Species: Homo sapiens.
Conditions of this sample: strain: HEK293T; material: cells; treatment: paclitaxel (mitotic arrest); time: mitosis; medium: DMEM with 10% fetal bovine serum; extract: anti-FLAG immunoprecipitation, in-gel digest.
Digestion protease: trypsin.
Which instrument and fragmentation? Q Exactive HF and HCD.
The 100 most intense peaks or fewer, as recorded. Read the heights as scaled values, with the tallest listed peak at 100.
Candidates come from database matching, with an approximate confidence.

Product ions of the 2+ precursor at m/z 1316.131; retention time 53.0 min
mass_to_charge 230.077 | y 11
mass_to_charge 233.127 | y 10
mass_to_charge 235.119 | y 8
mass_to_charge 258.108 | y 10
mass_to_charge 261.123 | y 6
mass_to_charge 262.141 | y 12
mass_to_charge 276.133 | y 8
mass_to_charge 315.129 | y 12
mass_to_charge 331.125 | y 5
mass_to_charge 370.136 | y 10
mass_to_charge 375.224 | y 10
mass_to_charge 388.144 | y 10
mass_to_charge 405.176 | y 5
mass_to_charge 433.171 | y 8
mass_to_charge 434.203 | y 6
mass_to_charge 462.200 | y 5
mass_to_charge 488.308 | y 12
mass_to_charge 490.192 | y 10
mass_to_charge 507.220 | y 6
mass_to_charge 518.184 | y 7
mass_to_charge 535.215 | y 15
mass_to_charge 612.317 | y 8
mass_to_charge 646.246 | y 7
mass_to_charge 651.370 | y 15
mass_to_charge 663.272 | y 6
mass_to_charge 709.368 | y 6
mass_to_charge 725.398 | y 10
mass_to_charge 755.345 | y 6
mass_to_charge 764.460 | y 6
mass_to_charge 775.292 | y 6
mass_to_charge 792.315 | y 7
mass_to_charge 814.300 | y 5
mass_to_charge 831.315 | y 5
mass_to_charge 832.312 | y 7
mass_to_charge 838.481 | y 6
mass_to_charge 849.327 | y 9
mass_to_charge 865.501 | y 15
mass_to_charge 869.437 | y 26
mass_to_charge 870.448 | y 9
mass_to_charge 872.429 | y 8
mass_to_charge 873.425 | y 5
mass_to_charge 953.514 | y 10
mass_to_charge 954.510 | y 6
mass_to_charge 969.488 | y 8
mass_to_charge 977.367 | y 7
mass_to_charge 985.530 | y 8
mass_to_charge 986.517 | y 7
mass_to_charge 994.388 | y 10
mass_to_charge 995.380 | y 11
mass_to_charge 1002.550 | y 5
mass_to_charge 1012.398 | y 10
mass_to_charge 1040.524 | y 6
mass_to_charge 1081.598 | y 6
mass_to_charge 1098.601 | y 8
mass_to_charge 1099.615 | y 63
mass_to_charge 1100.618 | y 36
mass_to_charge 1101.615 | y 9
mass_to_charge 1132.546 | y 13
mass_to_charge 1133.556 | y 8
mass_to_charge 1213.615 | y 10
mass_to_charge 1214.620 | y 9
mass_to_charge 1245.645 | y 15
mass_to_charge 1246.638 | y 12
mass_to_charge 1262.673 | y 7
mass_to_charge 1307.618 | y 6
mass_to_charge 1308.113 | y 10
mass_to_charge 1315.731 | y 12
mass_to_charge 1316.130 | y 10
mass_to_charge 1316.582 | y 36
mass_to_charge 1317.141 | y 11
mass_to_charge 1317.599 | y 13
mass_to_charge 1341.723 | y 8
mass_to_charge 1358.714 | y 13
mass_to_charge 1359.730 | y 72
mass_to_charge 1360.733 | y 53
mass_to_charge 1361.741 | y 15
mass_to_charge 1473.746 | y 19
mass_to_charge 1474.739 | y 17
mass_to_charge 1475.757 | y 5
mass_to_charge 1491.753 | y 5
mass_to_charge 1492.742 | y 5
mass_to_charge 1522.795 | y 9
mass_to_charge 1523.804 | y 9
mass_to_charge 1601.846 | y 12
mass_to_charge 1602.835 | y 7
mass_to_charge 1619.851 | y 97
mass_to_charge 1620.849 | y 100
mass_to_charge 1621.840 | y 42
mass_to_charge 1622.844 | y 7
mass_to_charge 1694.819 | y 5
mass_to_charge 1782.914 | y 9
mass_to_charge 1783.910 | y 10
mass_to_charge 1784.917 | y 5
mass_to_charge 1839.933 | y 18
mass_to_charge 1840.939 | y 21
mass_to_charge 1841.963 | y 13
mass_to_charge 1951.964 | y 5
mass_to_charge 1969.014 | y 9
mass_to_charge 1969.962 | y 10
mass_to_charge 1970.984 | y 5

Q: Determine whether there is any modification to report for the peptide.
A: No, none to report.

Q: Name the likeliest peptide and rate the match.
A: NDTGFQEGYPYPYPHTLYLLDK
Certainty: 0.99
Not ruled out: nothing close

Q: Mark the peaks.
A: {"230.077": "b2", "233.127": "internal YP-CO", "235.119": "internal PH", "258.108": "internal QE", "261.123": "internal YP", "262.141": "y2", "276.133": "internal FQ", "315.129": "internal QEG", "331.125": "b3", "370.136": "b4-H2O", "375.224": "y3", "388.144": "b4", "405.176": "internal FQE", "434.203": "internal TGFQ", "462.200": "internal GFQE", "488.308": "y4", "507.220": "a5", "518.184": "b5-NH3", "535.215": "b5", "612.317": "internal PHTLY", "646.246": "b6-NH3", "651.370": "y5", "663.272": "b6", "709.368": "internal PYPHTL", "725.398": "internal PHTLYL", "764.460": "y6", "775.292": "b7-NH3", "792.315": "b7", "832.312": "b8-NH3", "849.327": "b8", "865.501": "y7", "985.530": "y8-NH3", "994.388": "b9-H2O", "995.380": "b9-NH3", "1002.550": "y8", "1012.398": "b9", "1081.598": "y9-H2O", "1099.615": "y9", "1100.618": "y9 iso1", "1101.615": "y9 iso2", "1245.645": "y10-NH3", "1246.638": "y10-NH3 iso1", "1262.673": "y10", "1316.130": "precursor^2+", "1341.723": "y11-H2O", "1359.730": "y11", "1360.733": "y11 iso1", "1361.741": "y11 iso2", "1522.795": "y12", "1523.804": "y12 iso1", "1601.846": "y13-H2O", "1619.851": "y13", "1620.849": "y13 iso1", "1621.840": "y13 iso2", "1622.844": "y13 iso3", "1782.914": "y14", "1783.910": "y14 iso1", "1784.917": "y14 iso2", "1839.933": "y15", "1840.939": "y15 iso1", "1951.964": "y16-NH3"}

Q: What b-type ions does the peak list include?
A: b2, b3, b4, b5, b6, b7, b8 and b9.

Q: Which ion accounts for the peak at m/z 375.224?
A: The m/z 375.224 peak is y3, meaning the last 3 residues (LDK), charge 1+.

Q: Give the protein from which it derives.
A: Large ribosomal subunit protein mL37 (MRPL37, Q9BZE1), residues 275 to 296.